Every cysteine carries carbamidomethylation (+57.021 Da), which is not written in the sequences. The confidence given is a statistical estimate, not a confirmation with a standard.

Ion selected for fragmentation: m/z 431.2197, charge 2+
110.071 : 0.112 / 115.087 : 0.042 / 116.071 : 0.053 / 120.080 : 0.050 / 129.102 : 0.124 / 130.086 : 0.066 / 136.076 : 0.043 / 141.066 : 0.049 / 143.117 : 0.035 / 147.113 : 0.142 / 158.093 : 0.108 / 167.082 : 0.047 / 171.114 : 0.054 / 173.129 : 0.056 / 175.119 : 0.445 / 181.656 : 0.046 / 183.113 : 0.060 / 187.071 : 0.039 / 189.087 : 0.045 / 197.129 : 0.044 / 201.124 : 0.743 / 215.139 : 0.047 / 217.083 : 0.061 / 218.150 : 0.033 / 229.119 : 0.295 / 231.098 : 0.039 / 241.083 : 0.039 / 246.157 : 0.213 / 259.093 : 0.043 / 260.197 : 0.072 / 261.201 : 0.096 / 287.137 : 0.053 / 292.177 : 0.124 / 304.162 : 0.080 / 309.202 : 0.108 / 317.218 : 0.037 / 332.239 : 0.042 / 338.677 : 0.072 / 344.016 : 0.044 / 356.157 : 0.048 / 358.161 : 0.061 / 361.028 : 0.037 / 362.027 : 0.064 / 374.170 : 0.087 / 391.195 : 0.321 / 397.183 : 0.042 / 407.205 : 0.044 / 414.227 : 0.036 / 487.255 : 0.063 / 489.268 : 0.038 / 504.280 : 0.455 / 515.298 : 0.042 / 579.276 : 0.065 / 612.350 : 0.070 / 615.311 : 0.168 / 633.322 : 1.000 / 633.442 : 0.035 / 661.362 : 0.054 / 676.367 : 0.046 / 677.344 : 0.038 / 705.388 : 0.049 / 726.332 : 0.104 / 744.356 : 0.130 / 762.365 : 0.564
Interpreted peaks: 633.322 (y5), 201.124 (a2), 762.365 (y6), 504.280 (y4), 175.119 (y1), 391.195 (y3), 229.119 (b2), 615.311 (y5-H2O), 744.356 (y6-H2O), 158.093 (y1-NH3), 374.170 (y3-NH3), 304.162 (y2), 487.255 (y4-NH3), 358.161 (b3), 217.083 (int. SE), 287.137 (y2-NH3), 189.087 (int. SE-CO), 259.093 (int. EE), 241.083 (int. EE-H2O), 231.098 (int. EE-CO)
Top candidate: VEELSER
Conf.: confident, 99%
Close rivals: -
PTMs: none
Precursor mass error: +1.0 ppm
Intensity explained: 63%
Cleavages seen: 6 of 6
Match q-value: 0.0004
Precursor neutral mass: 860.425 Da
Order not shown by the fragments: none

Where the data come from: Origin (species): Mycobacterium tuberculosis H37Rv. The sample was digested using trypsin. MS/MS acquired on Orbitrap Eclipse.